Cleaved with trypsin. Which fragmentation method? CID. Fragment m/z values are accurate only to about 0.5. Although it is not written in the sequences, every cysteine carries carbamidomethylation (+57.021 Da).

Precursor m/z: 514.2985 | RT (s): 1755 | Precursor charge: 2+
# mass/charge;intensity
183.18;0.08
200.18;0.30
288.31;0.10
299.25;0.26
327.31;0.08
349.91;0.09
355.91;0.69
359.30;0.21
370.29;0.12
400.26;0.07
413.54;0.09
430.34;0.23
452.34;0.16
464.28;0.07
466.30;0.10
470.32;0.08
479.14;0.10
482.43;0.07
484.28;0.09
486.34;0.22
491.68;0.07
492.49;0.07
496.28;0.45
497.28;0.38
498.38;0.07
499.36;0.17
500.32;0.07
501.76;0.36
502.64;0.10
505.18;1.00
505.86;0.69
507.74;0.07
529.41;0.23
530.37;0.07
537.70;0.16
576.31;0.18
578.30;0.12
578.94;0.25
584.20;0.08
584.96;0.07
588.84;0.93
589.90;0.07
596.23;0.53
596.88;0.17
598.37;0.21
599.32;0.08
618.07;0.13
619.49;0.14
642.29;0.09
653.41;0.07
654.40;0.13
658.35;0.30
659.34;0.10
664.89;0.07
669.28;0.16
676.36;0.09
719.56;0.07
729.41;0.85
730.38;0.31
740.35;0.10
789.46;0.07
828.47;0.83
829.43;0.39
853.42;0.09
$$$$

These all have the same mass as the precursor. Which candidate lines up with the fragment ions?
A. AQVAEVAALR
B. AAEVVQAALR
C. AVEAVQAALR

AQVAEVAALR, choice A. Totals of matched b and y ions: 16 for A, 9 for B and 9 for C.

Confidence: very strong
Labelled peaks: 288.31 y2, 359.30 y3, 430.34 y4, 529.41 y5, 658.35 y6, 729.41 y7, 828.47 y8, 200.18 b2, 299.25 b3, 370.29 b4, 499.36 b5, 598.37 b6, 669.28 b7, 740.35 b8, 853.42 b9, 183.18 b2-NH3, 482.43 b5-NH3, 505.18 parent-H2O++, 500.32 b5 isotope, 530.37 y5 isotope, 599.32 b6 isotope, 659.34 y6 isotope, 730.38 y7 isotope, 829.43 y8 isotope